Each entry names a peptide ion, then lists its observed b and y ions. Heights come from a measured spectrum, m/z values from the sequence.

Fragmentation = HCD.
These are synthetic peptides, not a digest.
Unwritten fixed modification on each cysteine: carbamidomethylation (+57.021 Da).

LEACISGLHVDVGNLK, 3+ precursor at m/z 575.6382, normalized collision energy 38
147.113	71	y1+
243.134	100	b2+
260.197	28	y2+
314.171	14	b3+
431.261	29	y4+
441.246	26	y8++
526.298	11	y10++
530.330	50	y5+
569.814	43	y11++
626.356	27	y12++
645.357	57	y6+
706.372	15	y13++
741.890	11	y14++
744.425	40	y7+
881.484	50	y8+
1051.589	21	y10+
1138.621	30	y11+
1251.706	13	y12+

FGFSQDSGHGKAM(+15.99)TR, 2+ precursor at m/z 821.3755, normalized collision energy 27
175.119	22	y1+
494.239	22	y4+
645.796	77	y12++
679.356	62	y6+
682.283	73	b6+
719.331	67	y13++
747.841	52	y14++
816.414	16	y7+
873.436	24	y8+
960.468	100	y9+
963.396	39	b9+
1075.495	23	y10+
1148.512	44	b11+

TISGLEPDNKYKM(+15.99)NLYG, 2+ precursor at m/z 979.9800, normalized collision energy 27
215.139	29	b2+
239.103	6	y2+
302.171	14	b3+
359.193	36	b4+
472.277	19	b5+
601.319	38	b6+
679.824	24	y11++
747.369	7	b13++
804.390	17	b14++
829.398	19	y14++
860.932	43	b15++
872.914	61	y15++
904.423	15	y7+
942.464	26	b16++
1146.561	14	y9+
1346.695	15	b12+
1358.641	100	y11+
1487.683	16	y12+

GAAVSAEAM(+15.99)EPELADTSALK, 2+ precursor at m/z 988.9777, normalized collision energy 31
129.066	9	b2+
147.113	14	y1+
200.103	44	b3+
299.171	14	b4+
519.314	18	y5+
634.341	17	y6+
705.378	19	y7+
818.462	11	y8+
1044.557	100	y10+
1173.600	20	y11+
1320.635	22	y12+
1391.672	26	y13+
1520.715	10	y14+
1591.752	9	y15+
1678.784	16	y16+

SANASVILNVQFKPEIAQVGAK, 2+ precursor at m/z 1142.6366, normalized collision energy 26
273.119	7	b3+
275.171	33	y3+
344.156	14	b4+
374.240	21	y4+
431.188	10	b5+
502.298	14	y5+
530.257	30	b6+
573.336	23	y6+
643.341	34	b7+
756.425	18	b8+
764.928	8	y14++
821.470	13	y15++
870.468	14	b9+
878.012	28	y16++
912.515	100	y9+
927.546	10	y17++
969.536	39	b10+
971.062	10	y18++
1006.581	12	y19++
1040.610	42	y10+
1063.602	10	y20++
1097.595	6	b11+
1187.678	31	y11+
1244.663	9	b12+
1315.737	56	y12+
1372.758	10	b13+
1414.805	25	y13+
1528.848	59	y14+
1641.932	45	y15+
1755.016	23	y16+
1782.975	7	b17+
1854.085	9	y17+

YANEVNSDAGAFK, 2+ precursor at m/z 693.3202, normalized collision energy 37
147.113	29	y1+
235.108	83	b2+
294.181	65	y2+
349.151	49	b3+
365.218	25	y3+
405.193	1	y8++
422.240	68	y4+
478.193	24	b4+
493.277	92	y5+
519.249	1	y10++
577.262	2	b5+
608.304	28	y6+
691.305	1	b6+
695.336	44	y7+
809.379	100	y8+
908.447	54	y9+
1037.490	15	y10+
1151.533	15	y11+
1222.570	7	y12+

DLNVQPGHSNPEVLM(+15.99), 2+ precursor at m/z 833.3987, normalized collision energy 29
166.053	83	y1+
229.118	19	b2+
279.137	100	y2+
343.161	52	b3+
378.206	10	y3+
442.230	33	b4+
604.301	11	y5+
644.799	22	b12++
694.334	17	b13++
750.876	9	b14++
775.885	47	y14++
1062.496	25	b10+
1096.509	49	y10+
1288.592	11	b12+
1387.660	16	b13+